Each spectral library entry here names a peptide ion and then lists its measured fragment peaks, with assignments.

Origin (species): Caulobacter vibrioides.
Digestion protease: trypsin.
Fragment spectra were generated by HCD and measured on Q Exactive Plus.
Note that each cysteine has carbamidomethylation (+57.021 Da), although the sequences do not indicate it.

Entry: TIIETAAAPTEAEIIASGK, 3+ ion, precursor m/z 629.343
171.113	11	int. PT-CO
173.092	9	y4-NH3++
181.097	11	int. PT-H2O
187.144	100	a2
199.108	11	int. PT
204.134	11	y2
213.087	7	?
215.139	50	b2
243.134	12	int. IE
244.129	13	int. TAA
284.123	7	?
291.166	22	y3
310.139	11	int. PTE-H2O
314.171	6	int. AEI
328.150	7	int. PTE
344.183	7	int. IET
355.161	7	?
362.203	25	y4
373.170	7	int. ETAA
399.187	8	int. APTE
426.199	5	?
444.207	7	?
475.287	22	y5
521.082	6	?
528.232	6	int. PTEAE
549.298	6	y11-H2O++
558.301	21	y11++
588.374	14	y6
611.344	6	b6-H2O
641.316	7	int. PTEAEI
682.375	8	b7-H2O
700.390	6	b7
717.412	17	y7
753.420	6	b8-H2O
788.451	22	y8
917.495	16	y9
1018.541	14	y10
1028.524	9	?
1097.585	17	y11-H2O
1115.594	19	y11
Reliability: 0.99

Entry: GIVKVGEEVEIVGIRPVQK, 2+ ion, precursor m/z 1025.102
143.118	12	a2
171.113	16	b2
183.149	7	?
225.160	4	?
227.917	4	?
228.171	38	int. VK
270.181	21	b3
398.276	16	b4
469.350	8	a5
471.293	8	y4
479.335	15	b5-H2O
497.344	54	b5
554.368	9	b6
627.392	13	y5
642.347	8	?
683.408	7	b7
703.826	4	?
797.501	30	y7
812.448	8	b8
826.478	6	y15++
890.520	22	y16++
896.569	21	y8
911.521	10	b9
940.058	12	y17++
961.062	8	?
1009.652	17	y9
1010.639	4	?
1016.606	11	precursor-NH3++
1040.582	4	?
1138.697	33	y10
1153.646	7	b11
1237.773	19	y11
1252.716	12	b12
1366.800	20	y12
1495.848	11	y13
1552.870	100	y14
1553.264	4	?
1651.944	50	y15
1780.054	6	y16
1781.037	11	?
Reliability: 0.90

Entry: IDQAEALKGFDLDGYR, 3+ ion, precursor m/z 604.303
129.102	56	?
130.086	25	?
133.043	32	?
139.050	6	?
147.113	20	?
157.061	7	?
159.092	8	?
183.113	8	?
185.056	32	?
201.087	10	?
201.123	24	a2
228.325	7	?
229.118	11	b2
230.060	27	?
244.092	23	?
248.069	9	?
259.039	9	?
260.197	6	?
272.124	20	int. AEA
276.065	100	?
314.169	7	int. EAL
331.233	20	?
383.155	6	?
389.148	45	?
395.203	44	y3
428.213	10	b4
460.277	11	?
510.226	6	y4
521.084	21	?
535.764	19	y9++
573.365	7	?
623.311	21	y5
687.400	37	?
783.383	19	y14-NH3++
818.445	41	?
849.408	21	y15++
931.528	32	?
942.427	52	y8
1046.570	8	?
1070.517	33	y9
Reliability: 0.99